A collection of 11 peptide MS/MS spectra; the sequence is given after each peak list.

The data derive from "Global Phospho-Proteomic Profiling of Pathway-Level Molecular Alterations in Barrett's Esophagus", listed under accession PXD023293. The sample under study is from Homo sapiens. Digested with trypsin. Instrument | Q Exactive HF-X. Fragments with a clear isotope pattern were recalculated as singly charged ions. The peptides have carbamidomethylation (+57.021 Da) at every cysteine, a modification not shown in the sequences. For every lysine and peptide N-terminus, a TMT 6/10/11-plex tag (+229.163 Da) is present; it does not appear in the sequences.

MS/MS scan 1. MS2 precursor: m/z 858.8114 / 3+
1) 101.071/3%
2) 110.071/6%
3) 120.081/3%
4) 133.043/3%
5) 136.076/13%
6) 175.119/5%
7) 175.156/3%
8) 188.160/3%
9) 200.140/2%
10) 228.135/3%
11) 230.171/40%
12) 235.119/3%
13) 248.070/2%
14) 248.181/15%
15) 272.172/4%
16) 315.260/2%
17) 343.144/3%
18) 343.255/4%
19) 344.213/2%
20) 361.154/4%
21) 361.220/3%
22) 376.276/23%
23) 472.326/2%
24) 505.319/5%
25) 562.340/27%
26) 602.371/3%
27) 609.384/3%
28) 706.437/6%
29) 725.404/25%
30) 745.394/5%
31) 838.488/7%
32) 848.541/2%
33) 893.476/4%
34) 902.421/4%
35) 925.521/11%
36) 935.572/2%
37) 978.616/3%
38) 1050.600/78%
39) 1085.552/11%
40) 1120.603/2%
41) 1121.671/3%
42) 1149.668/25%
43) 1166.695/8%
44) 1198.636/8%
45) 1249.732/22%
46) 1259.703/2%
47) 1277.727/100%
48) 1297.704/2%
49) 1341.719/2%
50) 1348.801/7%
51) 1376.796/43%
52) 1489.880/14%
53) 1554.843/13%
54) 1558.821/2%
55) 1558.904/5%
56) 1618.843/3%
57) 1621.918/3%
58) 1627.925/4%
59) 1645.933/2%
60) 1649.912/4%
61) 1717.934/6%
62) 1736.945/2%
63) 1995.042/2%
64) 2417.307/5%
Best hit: NKFSDVQVLCSLYGEK [0.99]
Modified residues: only the fixed ones
Protein match: Envoplakin (EVPL, Q92817)
Protein's organism: Homo sapiens
Observed mass: 2573.412 Da
Fragment annotation:
1277.727 → b7
1050.600 → b5
1376.796 → b8
230.171 → whole tag
562.340 → y3
1149.668 → b6
725.404 → y4
376.276 → y1
1249.732 → a7
1489.880 → b9
136.076 → imm. Y
1085.552 → y7
925.521 → y6
1198.636 → y8
1348.801 → a8
838.488 → y5
505.319 → y2
1649.912 → b10
361.154 → int. LCS
120.081 → imm. F
101.071 → imm. Q
343.144 → int. LCS-H2O
1121.671 → a6
1621.918 → a10
133.043 → imm. C(cam)
228.135 → int. VQ
848.541 → b3
248.070 → int. CS
935.572 → b4
1297.704 → y9
200.140 → int. VQ-CO
344.213 → b1
1736.945 → b11

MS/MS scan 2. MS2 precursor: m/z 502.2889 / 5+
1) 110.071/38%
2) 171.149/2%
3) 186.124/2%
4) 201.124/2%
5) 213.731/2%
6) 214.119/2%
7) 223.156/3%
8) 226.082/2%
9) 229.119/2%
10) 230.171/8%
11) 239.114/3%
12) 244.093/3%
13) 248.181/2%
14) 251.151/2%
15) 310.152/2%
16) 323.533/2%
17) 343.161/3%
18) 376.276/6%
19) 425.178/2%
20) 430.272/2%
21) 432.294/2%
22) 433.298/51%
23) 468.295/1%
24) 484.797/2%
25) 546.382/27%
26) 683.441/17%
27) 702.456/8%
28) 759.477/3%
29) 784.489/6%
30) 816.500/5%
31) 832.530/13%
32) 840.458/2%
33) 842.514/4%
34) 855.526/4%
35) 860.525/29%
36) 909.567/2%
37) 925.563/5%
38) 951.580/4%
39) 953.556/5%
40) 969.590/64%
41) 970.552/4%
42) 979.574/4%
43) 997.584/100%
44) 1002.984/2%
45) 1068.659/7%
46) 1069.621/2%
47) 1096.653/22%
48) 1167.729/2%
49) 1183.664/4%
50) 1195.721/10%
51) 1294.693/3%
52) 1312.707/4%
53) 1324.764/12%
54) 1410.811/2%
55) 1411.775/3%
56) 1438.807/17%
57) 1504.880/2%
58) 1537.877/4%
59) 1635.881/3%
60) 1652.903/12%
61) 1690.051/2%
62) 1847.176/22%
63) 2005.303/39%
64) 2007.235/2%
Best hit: KDGTHVVENVDATHIGK [0.99]
Modified residues: only the fixed ones
Protein match: Coagulation factor XIII A chain (F13A1, P00488)
Protein's organism: Homo sapiens
Observed mass: 2506.408 Da
Fragment annotation:
997.584 → b5
969.590 → a5
433.298 → y2
110.071 → imm. H
860.525 → b4
546.382 → y3
1096.653 → b6
683.441 → y4
1438.807 → b9
832.530 → a4
1652.903 → b11
1324.764 → b8
1195.721 → b7
702.456 → b2
230.171 → whole tag
1068.659 → a6
376.276 → y1
784.489 → y5
979.574 → b5-H2O
842.514 → b4-H2O
970.552 → y7
1312.707 → y10
1183.664 → y9
1537.877 → b10
855.526 → y6
343.161 → int. VEN
244.093 → int. EN
223.156 → int. HI-CO
1411.775 → y11
1294.693 → y10-H2O
239.114 → int. TH
759.477 → b3
1635.881 → b11-NH3
186.124 → int. NV-CO
425.178 → int. DATH
251.151 → int. HI
1167.729 → a7
229.119 → int. VE
201.124 → int. VE-CO
310.152 → int. ATH
1069.621 → y8
1410.811 → a9
214.119 → int. NV
226.082 → int. EN-H2O

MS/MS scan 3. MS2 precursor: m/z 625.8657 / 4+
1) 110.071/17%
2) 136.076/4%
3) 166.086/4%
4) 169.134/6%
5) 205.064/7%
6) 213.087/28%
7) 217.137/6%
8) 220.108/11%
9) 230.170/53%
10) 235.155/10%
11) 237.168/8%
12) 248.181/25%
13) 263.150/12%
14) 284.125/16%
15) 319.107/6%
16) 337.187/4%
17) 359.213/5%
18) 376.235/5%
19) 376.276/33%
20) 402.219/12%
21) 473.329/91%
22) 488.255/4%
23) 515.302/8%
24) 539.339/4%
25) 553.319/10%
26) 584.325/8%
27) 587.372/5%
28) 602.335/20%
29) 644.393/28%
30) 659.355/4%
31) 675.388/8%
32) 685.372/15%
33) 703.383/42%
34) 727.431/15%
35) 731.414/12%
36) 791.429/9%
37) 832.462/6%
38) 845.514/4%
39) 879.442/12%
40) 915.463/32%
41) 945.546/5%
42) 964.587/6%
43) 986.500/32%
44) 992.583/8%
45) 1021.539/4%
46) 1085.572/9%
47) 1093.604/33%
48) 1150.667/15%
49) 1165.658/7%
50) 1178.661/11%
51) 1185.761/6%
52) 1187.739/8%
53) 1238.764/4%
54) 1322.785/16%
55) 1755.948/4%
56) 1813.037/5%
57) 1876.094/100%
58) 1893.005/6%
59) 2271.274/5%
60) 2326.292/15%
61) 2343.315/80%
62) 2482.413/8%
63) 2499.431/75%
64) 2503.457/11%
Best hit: EEKFWPNKNTYK [0.90]
Modified residues: only the fixed ones
Observed mass: 2499.434 Da
Fragment annotation:
230.170 → whole tag
376.276 → y1
1322.785 → y7
1150.667 → a5
1178.661 → b5
992.583 → b4
964.587 → a4
359.213 → b1
845.514 → b3
539.339 → y2
488.255 → b2
136.076 → imm. Y

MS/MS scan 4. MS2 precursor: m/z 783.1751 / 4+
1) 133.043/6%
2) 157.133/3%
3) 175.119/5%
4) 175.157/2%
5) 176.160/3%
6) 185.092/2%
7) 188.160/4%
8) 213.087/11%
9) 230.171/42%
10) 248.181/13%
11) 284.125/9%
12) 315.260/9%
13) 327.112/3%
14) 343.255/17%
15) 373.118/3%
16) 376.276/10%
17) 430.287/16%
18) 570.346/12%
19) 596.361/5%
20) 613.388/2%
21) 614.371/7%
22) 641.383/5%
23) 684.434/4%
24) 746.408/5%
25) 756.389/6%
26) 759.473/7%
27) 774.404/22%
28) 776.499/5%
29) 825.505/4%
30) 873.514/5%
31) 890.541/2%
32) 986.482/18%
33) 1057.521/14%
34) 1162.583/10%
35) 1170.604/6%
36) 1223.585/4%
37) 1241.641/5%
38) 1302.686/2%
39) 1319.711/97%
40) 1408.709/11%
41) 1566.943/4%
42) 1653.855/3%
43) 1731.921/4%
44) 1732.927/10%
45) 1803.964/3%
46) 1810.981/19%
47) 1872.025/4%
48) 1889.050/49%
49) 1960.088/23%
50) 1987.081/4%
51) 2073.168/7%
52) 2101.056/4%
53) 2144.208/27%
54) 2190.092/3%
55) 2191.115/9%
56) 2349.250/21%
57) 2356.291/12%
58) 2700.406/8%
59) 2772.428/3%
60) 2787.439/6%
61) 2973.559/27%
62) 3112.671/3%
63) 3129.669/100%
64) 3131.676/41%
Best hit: LSPSCPDALAPKDPCTANPFRK [0.99]
Modified residues: only the fixed ones
Observed mass: 3128.671 Da
Fragment annotation:
3129.669 → parent
1319.711 → y9
1889.050 → y12
230.171 → whole tag
2144.208 → y15
1960.088 → y13
774.404 → b5
1810.981 → b13
986.482 → b7
343.255 → b1
430.287 → b2
1057.521 → b8
570.346 → int. PKD
2356.291 → y17
213.087 → int. PD
376.276 → y1
284.125 → int. PDA
315.260 → a1
2700.406 → y20
759.473 → y4-NH3
614.371 → b4
2073.168 → y14
2787.439 → y21
133.043 → imm. C(cam)
756.389 → b5-H2O
1170.604 → b9
1241.641 → b10
641.383 → int. APKD
776.499 → y4
596.361 → b4-H2O
873.514 → y5-NH3
746.408 → a5
1872.025 → y12-NH3
373.118 → int. CPD
890.541 → y5
1302.686 → y9-NH3
185.092 → int. SP

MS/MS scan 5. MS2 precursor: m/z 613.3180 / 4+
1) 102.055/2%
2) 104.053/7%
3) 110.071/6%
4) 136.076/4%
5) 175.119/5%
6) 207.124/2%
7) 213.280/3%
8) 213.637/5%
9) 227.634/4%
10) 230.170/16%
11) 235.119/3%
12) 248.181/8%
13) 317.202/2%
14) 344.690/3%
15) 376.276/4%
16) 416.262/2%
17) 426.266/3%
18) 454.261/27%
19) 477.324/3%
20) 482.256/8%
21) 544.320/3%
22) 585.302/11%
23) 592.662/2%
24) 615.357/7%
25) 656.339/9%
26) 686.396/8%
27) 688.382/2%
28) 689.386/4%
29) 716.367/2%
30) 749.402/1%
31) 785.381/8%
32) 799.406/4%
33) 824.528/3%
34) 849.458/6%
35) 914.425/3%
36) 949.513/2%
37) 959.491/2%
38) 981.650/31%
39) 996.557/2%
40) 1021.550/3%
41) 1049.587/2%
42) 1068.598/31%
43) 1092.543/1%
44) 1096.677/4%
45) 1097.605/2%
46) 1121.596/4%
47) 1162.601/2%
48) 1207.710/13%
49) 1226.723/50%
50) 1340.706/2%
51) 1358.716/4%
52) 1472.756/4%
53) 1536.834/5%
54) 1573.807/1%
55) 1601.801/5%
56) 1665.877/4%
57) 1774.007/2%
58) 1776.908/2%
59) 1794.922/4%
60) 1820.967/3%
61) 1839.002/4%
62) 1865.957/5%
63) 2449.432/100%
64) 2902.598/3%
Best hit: SHMAEESKNEYAAQLQR [0.99]
Modified residues: only the fixed ones
Protein match: Cdc42-interacting protein 4 (TRIP10, Q15642)
Protein's organism: Homo sapiens
Observed mass: 2449.243 Da
Fragment annotation:
454.261 → b2
230.170 → whole tag
585.302 → b3
656.339 → b4
686.396 → y6
785.381 → b5
104.053 → imm. M
615.357 → y5
849.458 → y7
110.071 → imm. H
1601.801 → b10
175.119 → y1
1536.834 → y11
1865.957 → y14
136.076 → imm. Y
1472.756 → b9
1794.922 → y13
1665.877 → y12
227.634 → b2^2
1358.716 → b8
914.425 → b6
426.266 → a2
544.320 → y4
317.202 → b1
416.262 → y3
1340.706 → b8-H2O
688.382 → int. ESKN
1776.908 → y13-H2O
102.055 → imm. E
1573.807 → a10
1092.543 → y9

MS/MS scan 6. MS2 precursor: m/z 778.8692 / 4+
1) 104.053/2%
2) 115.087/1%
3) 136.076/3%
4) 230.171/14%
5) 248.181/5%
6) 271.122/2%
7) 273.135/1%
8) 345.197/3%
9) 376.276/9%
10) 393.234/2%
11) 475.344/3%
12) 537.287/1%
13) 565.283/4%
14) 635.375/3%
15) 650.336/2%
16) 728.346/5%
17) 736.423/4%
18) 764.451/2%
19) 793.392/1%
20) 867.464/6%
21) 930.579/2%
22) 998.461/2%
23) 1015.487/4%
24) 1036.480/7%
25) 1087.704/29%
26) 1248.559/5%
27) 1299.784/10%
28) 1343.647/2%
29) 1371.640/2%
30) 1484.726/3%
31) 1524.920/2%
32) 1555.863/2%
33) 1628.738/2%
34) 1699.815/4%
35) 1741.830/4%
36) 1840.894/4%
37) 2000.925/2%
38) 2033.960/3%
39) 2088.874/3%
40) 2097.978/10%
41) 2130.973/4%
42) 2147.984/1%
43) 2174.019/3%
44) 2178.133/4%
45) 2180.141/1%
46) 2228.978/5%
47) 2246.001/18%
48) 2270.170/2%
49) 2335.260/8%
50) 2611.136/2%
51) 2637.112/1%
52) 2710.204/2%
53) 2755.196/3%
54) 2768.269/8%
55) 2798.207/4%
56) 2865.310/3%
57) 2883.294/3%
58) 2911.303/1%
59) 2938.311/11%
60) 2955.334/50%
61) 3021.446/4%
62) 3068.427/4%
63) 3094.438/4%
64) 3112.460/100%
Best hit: DGYYMRPCVLTNCRDDMTCVK [0.99]
Modified residues: only the fixed ones
Protein match: 4-trimethylaminobutyraldehyde dehydrogenase (ALDH9A1, P49189)
Protein's organism: Homo sapiens
Observed mass: 3111.448 Da
Fragment annotation:
3112.460 → parent
2246.001 → b16
230.171 → whole tag
2097.978 → y15
376.276 → y1
2768.269 → y20
867.464 → y5
2228.978 → b16-NH3
728.346 → b4
1015.487 → b6
1699.815 → b12
565.283 → b3
2130.973 → b15
736.423 → y4
1741.830 → y12
1840.894 → y13
635.375 → y3
475.344 → y2
136.076 → imm. Y
1484.726 → b10
345.197 → b1
104.053 → imm. M
2000.925 → y14
1628.738 → y11
1343.647 → a9
1371.640 → b9
998.461 → b6-NH3
793.392 → b11^2
537.287 → a3

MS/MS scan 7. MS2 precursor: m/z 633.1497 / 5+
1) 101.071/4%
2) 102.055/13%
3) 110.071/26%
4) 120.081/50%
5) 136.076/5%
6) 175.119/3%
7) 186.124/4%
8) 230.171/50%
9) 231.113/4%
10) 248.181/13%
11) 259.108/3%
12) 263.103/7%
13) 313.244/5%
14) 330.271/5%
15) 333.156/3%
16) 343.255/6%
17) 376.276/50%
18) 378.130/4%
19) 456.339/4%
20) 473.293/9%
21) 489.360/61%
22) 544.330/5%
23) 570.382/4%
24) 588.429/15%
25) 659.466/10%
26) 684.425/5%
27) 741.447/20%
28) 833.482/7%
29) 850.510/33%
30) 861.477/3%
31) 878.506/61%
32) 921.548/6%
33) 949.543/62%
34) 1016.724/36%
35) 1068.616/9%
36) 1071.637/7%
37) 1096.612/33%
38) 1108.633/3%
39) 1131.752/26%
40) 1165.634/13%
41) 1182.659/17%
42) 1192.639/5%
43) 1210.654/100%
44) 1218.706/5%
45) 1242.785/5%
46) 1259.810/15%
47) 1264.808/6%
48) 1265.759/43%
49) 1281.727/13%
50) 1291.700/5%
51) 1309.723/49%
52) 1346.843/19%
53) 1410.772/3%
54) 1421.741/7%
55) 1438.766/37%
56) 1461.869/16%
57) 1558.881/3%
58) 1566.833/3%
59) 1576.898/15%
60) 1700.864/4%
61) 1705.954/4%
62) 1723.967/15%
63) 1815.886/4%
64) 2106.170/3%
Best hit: ILNNGHAFNVEFDDSQDKAVLK [0.99]
Modified residues: only the fixed ones
Protein match: Carbonic anhydrase 2 (CA2, P00918)
Protein's organism: Homo sapiens
Observed mass: 3160.712 Da
Fragment annotation:
1210.654 → b9
949.543 → b7
489.360 → y2
878.506 → b6
120.081 → imm. F
230.171 → whole tag
376.276 → y1
1309.723 → b10
1438.766 → b11
1016.724 → y5
850.510 → a6
1096.612 → b8
1131.752 → y6
110.071 → imm. H
741.447 → b5
1346.843 → y8
1182.659 → a9
1461.869 → y9
1259.810 → y7
1576.898 → y10
1723.967 → y11
588.429 → y3
1281.727 → a10
102.055 → imm. E
659.466 → y4
1068.616 → a8
473.293 → int. DK
263.103 → int. FD
1421.741 → b11-NH3
343.255 → b1
921.548 → a7
1192.639 → b9-H2O
1242.785 → y7-NH3
544.330 → int. DKA
684.425 → b4
1815.886 → b14
378.130 → int. FDD
1700.864 → b13
570.382 → b3
456.339 → b2
101.071 → imm. Q
1705.954 → y11-H2O
861.477 → b6-NH3
1558.881 → y10-H2O
333.156 → int. AFN
1410.772 → a11

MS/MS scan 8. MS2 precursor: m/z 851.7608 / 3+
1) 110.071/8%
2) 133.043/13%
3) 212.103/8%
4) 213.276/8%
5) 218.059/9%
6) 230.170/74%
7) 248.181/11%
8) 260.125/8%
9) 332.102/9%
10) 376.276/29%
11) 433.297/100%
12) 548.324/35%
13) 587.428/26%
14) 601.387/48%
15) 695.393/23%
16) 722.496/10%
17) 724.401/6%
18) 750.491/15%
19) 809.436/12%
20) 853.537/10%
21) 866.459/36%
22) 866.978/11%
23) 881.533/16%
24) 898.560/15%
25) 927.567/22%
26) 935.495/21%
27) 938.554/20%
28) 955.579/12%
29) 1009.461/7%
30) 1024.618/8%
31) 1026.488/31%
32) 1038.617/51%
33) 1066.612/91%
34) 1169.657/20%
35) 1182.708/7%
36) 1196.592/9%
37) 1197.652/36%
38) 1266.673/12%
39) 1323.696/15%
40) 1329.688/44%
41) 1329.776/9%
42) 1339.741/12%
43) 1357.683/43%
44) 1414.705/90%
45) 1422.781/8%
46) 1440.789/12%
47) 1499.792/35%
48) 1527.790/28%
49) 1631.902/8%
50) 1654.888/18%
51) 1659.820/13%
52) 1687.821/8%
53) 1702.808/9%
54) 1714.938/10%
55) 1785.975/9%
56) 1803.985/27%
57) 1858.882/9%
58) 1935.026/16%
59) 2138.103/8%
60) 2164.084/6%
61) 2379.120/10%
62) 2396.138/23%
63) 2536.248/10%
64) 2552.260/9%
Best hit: KYMGQMCGLCGNFDGK [0.99]
Modified residues: only the fixed ones
Protein match: Mucin-6 (MUC6, Q6W4X9)
Protein's organism: Homo sapiens
Observed mass: 2552.261 Da
Fragment annotation:
433.297 → y2
1066.612 → b5
1414.705 → b8
230.170 → whole tag
1038.617 → a5
1329.688 → a7
1357.683 → b7
866.459 → y6
1197.652 → b6
548.324 → y3
1499.792 → a9
1026.488 → y7
376.276 → y1
1527.790 → b9
587.428 → b1
695.393 → y4
938.554 → b4
1169.657 → a6
881.533 → b3
750.491 → b2
1659.820 → a10
133.043 → imm. C(cam)
809.436 → y5
722.496 → a2
853.537 → a3
1196.592 → y9
332.102 → int. CGN
1858.882 → b12
218.059 → int. CG
1687.821 → b10
1009.461 → y7-NH3

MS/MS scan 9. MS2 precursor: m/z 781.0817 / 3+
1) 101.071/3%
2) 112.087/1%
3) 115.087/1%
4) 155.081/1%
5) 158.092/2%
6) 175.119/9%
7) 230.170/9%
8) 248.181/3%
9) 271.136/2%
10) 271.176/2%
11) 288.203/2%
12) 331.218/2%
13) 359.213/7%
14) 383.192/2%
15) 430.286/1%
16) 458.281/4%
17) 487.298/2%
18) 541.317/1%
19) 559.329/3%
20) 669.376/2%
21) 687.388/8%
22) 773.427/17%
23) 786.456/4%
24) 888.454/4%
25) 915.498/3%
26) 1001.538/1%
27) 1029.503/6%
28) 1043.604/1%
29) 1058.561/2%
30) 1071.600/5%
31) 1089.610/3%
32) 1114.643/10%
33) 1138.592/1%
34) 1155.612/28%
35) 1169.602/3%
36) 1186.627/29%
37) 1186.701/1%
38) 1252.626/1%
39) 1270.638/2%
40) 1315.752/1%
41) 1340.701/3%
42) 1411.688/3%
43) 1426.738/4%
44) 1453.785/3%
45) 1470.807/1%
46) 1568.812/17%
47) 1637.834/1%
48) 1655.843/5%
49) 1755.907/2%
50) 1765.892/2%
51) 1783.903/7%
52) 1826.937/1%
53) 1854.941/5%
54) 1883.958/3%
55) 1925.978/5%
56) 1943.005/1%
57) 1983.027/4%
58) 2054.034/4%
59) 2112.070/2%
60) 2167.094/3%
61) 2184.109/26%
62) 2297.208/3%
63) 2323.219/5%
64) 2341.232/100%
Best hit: EVTQVERDPGLDSQAAQLR [0.99]
Modified residues: only the fixed ones
Protein match: Envoplakin (EVPL, Q92817)
Protein's organism: Homo sapiens
Observed mass: 2340.223 Da
Fragment annotation:
2341.232 → parent
1186.627 → b8
1155.612 → y11
773.427 → y7
1568.812 → b12
175.119 → y1
230.170 → whole tag
687.388 → b4
1783.903 → b14
359.213 → b1
1071.600 → b7
1854.941 → b15
1925.978 → b16
1655.843 → b13
888.454 → y8
1983.027 → y18
1426.738 → y13
786.456 → b5
458.281 → b2
2054.034 → b17
1453.785 → b11
915.498 → b6
559.329 → b3
1883.958 → y17
1340.701 → b10
1169.602 → b8-NH3
101.071 → imm. Q
669.376 → b4-H2O
1755.907 → a14
331.218 → a1
158.092 → y1-NH3
271.176 → y2-NH3
383.192 → int. DPGL
1058.561 → y10
1270.638 → y12
487.298 → y4
1765.892 → b14-H2O
288.203 → y2
1138.592 → y11-NH3
1043.604 → a7
1001.538 → y9
112.087 → imm. R-NH3
155.081 → int. PG
1826.937 → a15
1252.626 → y12-H2O
1637.834 → b13-H2O
541.317 → b3-H2O
430.286 → a2

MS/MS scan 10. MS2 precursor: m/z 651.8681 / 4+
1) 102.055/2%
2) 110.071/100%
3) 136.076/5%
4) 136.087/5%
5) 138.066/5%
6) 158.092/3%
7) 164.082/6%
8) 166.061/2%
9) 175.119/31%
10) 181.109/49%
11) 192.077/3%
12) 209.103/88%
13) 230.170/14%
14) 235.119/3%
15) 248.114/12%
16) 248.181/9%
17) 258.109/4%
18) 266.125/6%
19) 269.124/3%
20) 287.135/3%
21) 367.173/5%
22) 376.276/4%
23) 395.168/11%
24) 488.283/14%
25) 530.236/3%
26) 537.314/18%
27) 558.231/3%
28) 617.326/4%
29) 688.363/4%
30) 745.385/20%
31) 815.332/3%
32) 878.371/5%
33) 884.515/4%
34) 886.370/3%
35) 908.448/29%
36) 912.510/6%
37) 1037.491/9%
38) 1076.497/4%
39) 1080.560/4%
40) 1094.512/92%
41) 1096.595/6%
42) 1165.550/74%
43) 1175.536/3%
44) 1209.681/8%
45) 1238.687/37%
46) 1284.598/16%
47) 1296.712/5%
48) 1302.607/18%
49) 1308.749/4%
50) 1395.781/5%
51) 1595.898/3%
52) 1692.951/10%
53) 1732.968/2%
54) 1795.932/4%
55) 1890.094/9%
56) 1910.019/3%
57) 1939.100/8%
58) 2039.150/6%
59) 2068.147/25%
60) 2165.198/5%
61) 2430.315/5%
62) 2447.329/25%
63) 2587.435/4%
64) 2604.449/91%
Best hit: DRPVSQPSLVGSKEEPPPAR [0.90]
Modified residues: only the fixed ones
Protein match: Serine/threonine-protein kinase WNK1 (WNK1, Q9H4A3)
Protein's organism: Homo sapiens
Observed mass: 2603.443 Da
Fragment annotation:
2604.449 → parent
175.119 → y1
2068.147 → b15
537.314 → y5
230.170 → whole tag
1692.951 → y14
1939.100 → b14
1209.681 → b9
912.510 → b6
1096.595 → b8
1296.712 → y10
1395.781 → y11
2165.198 → b16
884.515 → a6
1308.749 → b10
1595.898 → y13
158.092 → y1-NH3
102.055 → imm. E

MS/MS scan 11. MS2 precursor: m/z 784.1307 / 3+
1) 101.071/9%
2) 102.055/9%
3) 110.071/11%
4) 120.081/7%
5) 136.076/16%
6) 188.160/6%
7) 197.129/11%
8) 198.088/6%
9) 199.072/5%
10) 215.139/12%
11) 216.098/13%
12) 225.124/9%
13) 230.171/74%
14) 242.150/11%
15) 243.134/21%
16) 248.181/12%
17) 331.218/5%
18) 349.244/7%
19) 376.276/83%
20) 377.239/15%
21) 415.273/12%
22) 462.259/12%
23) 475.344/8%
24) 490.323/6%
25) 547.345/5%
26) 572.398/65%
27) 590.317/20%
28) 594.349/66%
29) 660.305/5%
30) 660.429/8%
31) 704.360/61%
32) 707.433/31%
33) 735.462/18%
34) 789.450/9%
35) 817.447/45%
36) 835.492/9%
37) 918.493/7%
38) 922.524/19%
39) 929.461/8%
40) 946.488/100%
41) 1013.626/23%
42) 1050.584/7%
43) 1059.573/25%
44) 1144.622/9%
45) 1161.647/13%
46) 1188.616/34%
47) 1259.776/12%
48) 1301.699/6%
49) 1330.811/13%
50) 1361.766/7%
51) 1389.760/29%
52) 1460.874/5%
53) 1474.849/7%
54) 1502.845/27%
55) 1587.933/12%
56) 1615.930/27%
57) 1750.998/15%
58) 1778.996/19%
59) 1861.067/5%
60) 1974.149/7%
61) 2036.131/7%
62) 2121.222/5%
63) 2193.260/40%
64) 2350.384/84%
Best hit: FLGLTERDVELLYPVK [0.99]
Modified residues: only the fixed ones
Protein match: Epoxide hydrolase 1 (EPHX1, P07099)
Protein's organism: Homo sapiens
Observed mass: 2349.370 Da
Fragment annotation:
2350.384 → parent
376.276 → y1
230.171 → whole tag
572.398 → y3
1389.760 → b10
1502.845 → b11
1615.930 → b12
922.524 → y14-NH3^2
1778.996 → b13
735.462 → y4
136.076 → imm. Y
377.239 → b1
1750.998 → a13
1161.647 → b8
1587.933 → a12
102.055 → imm. E
1144.622 → b8-NH3
475.344 → y2
660.429 → b4
120.081 → imm. F
349.244 → a1
1974.149 → y15
1361.766 → a10
1474.849 → a11
490.323 → b2
1460.874 → y10
1861.067 → y14
547.345 → b3